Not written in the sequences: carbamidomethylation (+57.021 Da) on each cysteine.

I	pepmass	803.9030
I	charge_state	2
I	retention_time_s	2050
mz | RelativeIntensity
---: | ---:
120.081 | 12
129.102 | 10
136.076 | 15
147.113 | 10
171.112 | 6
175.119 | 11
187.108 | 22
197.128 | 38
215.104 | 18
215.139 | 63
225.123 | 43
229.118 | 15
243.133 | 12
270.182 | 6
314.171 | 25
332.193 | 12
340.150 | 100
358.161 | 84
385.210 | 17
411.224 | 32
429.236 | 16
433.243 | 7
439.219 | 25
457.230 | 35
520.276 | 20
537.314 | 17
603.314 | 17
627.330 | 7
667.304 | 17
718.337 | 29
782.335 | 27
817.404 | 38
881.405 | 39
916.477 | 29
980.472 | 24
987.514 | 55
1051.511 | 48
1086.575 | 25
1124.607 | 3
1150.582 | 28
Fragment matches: 129.10: y1-H2O, 147.11: y1, 171.11: int VA, 187.11: int DV-CO, 215.10: int DV, 215.14: a2, 225.12: b2-H2O, 229.12: int ID, 243.13: b2, 270.18: int VVA, 314.17: int DVV, 332.19: y3, 340.15: b3-H2O, 358.16: b3, 385.21: int DVVA, 429.24: a4, 433.24: y4, 439.22: b4-H2O, 457.23: b4, 520.28: y5, 603.31: y6-CH4SO, 627.33: b6, 667.30: y6, 718.34: y7-CH4SO, 782.34: y7, 817.40: y8-CH4SO, 881.41: y8, 916.48: y9-CH4SO, 980.47: y9, 987.51: y10-CH4SO, 1051.51: y10, 1086.58: y11-CH4SO, 1150.58: y11
Top hit: EIDVVAVVDM(ox)STNAK
ID confidence: confident, 99%
Modifications: oxidation on M10
Elemental formula: C67H115N17O26S
Monoisotopic mass: 1605.7920 Da
Precursor mass error: -0.3 ppm
Share of listed intensity explained: 88%
Protein: Glyceraldehyde-3-phosphate dehydrogenase (LMXM_29_2980, E9B170)
Protein positions: 31-45
Residues the ladder does not order: E1-I2, N13-A14

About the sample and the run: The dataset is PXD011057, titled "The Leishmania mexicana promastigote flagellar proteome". The sample analysed here came from Leishmania mexicana MHOM/GT/2001/U1103. The study defines the protein composition of the Leishmania mexicana promastigote flagellum. Promastigotes were deflagellated by calcium shock and mechanical shearing; isolated flagella and deflagellated cell bodies were each split into detergent-soluble and detergent-insoluble fractions, and the four fractions were compared by label-free spectral index quantitation (SINQ) to find proteins enriched in each. Recorded for this sample: run type: fraction series; time: promastigote stage; material: deflagellated cell bodies; extract: detergent-soluble (1% octylglucoside supernatant); fraction: gel slice 3. The digest was prepared with trypsin. Recorded on Q Exactive.